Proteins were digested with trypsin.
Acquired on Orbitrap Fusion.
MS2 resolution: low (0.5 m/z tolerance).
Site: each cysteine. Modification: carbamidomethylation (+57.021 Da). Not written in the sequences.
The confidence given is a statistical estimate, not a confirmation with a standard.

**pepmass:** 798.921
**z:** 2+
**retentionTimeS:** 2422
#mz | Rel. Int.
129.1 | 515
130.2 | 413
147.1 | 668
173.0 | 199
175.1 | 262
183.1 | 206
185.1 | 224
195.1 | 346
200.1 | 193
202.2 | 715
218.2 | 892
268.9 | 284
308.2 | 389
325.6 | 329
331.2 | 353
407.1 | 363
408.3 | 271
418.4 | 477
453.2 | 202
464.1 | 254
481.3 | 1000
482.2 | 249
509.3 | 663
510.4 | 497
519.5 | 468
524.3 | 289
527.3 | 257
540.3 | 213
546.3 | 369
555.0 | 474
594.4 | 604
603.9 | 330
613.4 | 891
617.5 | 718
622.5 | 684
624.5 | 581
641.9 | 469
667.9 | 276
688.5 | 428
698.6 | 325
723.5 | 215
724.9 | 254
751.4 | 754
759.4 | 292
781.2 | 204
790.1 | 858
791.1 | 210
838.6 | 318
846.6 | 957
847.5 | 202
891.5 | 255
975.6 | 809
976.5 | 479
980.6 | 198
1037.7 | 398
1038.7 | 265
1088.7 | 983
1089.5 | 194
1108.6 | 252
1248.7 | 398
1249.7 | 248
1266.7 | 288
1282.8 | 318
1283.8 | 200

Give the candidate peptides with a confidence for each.
SNLGHLESAAGAASLAK, probability 99%

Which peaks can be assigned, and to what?
y1 +K 147.1; y2 +A 218.2; y3 +L 331.2; y4 +S 418.4; y7 +GAA 617.5; y8 +A 688.5; y9 +A 759.4; y10 +S 846.6; y11 +E 975.6; y12 +L 1088.7; y13^2 +H 613.4; y14 +G 1282.8; y14^2 641.9; y15^2 +L 698.6; b2 +SN 202.2; b5 +LGH 509.3; b6 +L 622.5; b7 +E 751.4; b8 +S 838.6; b10 +AA 980.6; b11 +G 1037.7; b11^2 519.5; b12 +A 1108.6; b12^2 555.0; b14 +AS 1266.7; y1-H2O 129.1; y2-H2O 200.1; b2-NH3 185.1; b9-H2O 891.5; b14-H2O 1248.7; a5 481.3; a6 594.4; a7 723.5; p-H2O^2 790.1; y10+i 847.5; y11+i 976.5; b11+i 1038.7; y12+i 1089.5; y14+i 1283.8

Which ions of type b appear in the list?
b2, b5, b6, b7, b8, b10, b11, b12 and b14.

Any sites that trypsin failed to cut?
Zero.

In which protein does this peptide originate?
Polyketide synthase PKS13 (pks13, I7FMV0), residues 464 to 480; the same sequence is also encoded elsewhere (other genes: 1).

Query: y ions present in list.
y1, y2, y3, y4, y7, y8, y9, y10, y11, y12, y13, y14 and y15.